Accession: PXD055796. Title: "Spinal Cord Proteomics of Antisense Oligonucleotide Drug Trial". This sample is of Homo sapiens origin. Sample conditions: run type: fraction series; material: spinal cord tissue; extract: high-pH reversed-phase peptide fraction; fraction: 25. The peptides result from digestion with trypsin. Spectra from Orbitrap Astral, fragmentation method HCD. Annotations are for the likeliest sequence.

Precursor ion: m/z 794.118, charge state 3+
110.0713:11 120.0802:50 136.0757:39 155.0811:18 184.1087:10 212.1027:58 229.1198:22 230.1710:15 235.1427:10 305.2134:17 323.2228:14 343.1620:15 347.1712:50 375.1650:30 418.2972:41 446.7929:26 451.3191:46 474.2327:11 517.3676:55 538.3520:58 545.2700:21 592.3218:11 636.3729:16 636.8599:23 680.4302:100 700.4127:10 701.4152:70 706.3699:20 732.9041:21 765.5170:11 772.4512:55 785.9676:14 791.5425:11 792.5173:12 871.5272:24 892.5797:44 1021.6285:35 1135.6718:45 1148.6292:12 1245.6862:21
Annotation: 451.3191 -> y1; 538.3520 -> y2; 701.4152 -> y3; 772.4512 -> y4; 871.5272 -> y5; 1148.6292 -> y8; 1245.6862 -> y9; 418.2972 -> b1; 517.3676 -> b2; 680.4302 -> b3; 892.5797 -> b5; 1021.6285 -> b6; 1135.6718 -> b7; 155.0811 -> internal PG; 184.1087 -> internal NP-28; 212.1027 -> internal NP; 229.1198 -> internal VE; 343.1620 -> internal VEN; 375.1650 -> internal PGGY; 474.2327 -> internal PGGYV; 545.2700 -> internal PGGYVA; 136.0757 -> Y immonium; 305.2134 -> cleaved tag
Leading candidate: (+304.21)-LVYLVENPGGYVAYSK(+304.21) (very strong)
Modified residues: a TMTpro tag on the N-terminus and a TMTpro tag on K16; Theoretical neutral mass: 2379.3335 Da; Matched intensity: 72%; Bond coverage: 12 of 15; Source protein: Transferrin receptor protein 1 (TFRC, P02786); Protein's organism: Homo sapiens; Order not fixed by the main ion series: L4-V5, G9-Y11